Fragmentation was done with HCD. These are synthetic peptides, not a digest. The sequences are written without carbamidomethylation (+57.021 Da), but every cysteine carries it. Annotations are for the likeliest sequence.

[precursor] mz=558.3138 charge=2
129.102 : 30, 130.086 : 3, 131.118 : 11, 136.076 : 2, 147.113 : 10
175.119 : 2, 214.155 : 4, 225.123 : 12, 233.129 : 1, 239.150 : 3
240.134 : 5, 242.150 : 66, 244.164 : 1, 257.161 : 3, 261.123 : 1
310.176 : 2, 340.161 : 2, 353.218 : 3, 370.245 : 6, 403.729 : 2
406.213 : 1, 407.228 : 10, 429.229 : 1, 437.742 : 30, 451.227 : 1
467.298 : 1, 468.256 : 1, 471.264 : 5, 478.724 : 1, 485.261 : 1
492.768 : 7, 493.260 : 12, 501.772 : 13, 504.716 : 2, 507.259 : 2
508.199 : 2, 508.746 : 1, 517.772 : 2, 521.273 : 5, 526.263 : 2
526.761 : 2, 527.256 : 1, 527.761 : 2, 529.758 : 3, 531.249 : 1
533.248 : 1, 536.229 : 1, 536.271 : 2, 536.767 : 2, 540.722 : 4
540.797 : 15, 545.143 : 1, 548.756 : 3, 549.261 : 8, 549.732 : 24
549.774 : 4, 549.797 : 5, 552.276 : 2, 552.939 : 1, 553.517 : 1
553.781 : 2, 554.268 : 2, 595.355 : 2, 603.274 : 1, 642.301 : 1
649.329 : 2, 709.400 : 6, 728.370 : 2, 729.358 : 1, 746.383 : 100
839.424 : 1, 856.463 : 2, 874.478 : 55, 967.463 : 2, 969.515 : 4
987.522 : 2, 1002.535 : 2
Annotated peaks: 129.102 -> y1-18; 130.086 -> y1-17; 136.076 -> Y immonium; 147.113 -> y1; 214.155 -> a2; 225.123 -> b2-17; 233.129 -> internal PY-28; 242.150 -> b2; 257.161 -> internal QK; 261.123 -> internal PY; 310.176 -> y2; 340.161 -> internal PQN; 353.218 -> b3-17; 370.245 -> b3; 403.729 -> b7^2; 407.228 -> y3; 429.229 -> y7-17^2; 437.742 -> y7^2; 467.298 -> b4; 468.256 -> internal KPQN; 485.261 -> b8^2; 493.260 -> y8-17^2; 501.772 -> y8^2; 521.273 -> y4; 549.797 -> parent-17^2; 595.355 -> b5; 649.329 -> y5; 709.400 -> b6; 729.358 -> y6-17; 746.383 -> y6; 874.478 -> y7; 969.515 -> b8; 1002.535 -> y8
Proposed sequence: LQKPQNPYK
How sure: 0.99
Modified residues: none | Formula: C51H82N14O14 | Calculated mass: 1114.6135 Da | Matched intensity: 74% | Cleavages seen: 8 of 8 | Residues whose order the peaks leave open: none